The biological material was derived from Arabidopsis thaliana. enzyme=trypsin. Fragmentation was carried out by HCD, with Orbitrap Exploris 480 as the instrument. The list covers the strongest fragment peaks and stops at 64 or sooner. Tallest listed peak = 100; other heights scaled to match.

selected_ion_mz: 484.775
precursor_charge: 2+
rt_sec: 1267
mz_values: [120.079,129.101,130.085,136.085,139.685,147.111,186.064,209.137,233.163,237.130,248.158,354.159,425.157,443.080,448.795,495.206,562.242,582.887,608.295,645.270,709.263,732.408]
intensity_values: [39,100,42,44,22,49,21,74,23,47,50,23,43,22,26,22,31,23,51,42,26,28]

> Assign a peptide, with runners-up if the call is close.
{"HVEELLTK": "98%"}

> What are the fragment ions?
ion	m/z
y1-H2O	129.10
a2	209.14
b5	608.30
y2	248.16
y1	147.11
b2	237.13
y1-NH3	130.09
y6	732.41
b4	495.21

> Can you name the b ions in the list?
b2, b4 and b5.